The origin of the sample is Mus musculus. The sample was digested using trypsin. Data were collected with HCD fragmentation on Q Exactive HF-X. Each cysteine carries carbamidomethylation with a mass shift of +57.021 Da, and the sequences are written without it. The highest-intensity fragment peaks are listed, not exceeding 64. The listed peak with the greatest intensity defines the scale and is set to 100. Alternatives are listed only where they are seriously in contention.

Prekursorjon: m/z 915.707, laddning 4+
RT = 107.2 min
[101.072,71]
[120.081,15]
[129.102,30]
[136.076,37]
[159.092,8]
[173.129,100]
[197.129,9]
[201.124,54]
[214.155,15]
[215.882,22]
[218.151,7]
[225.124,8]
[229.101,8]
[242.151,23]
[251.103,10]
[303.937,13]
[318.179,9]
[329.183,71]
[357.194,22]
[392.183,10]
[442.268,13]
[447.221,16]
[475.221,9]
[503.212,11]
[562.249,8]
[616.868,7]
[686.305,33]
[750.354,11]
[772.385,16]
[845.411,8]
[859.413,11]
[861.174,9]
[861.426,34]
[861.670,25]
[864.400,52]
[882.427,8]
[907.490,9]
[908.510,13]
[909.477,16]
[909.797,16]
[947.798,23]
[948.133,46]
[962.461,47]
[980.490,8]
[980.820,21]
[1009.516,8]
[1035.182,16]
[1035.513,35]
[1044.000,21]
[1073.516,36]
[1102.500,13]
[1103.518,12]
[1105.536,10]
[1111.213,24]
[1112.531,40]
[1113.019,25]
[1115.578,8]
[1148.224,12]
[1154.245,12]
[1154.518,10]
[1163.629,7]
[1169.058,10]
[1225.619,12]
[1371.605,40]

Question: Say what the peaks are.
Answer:
ion	m/z
y3 +NGK	318.179
y4 +E	447.221
y5 +D	562.249
y7 +PL	772.385
y8 +S	859.413
y10 +NE	1102.500
y13 +PGD	1371.605
y13++	686.305
y14++ +K	750.354
y16++ +PM	864.400
y18++ +PV	962.461
y19++ +Y	1044.000
y20++ +H	1112.531
y21++ +I	1169.058
y22++ +L	1225.619
y25+++ +DLY	947.798
y26+++ +V	980.820
y27+++ +Y	1035.182
y28+++ +D	1073.516
y29+++ +L	1111.213
b2 +SL	201.124
b3 +Q	329.183
b4 +L	442.268
y1-H2O	129.102
y20-H2O++	1103.518
a2	173.129
int PV	197.129
int LQ-CO	214.155
int PM	229.101
int LQ	242.151
int PMK	357.194
int LDY	392.183
Q immonium	101.072
Y immonium	136.076
y25+++ isotope	948.133
y27+++ isotope	1035.513

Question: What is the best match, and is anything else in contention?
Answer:
  SLQLDYVDLYLIHYPVPMKPGDNESPLDENGK: 99%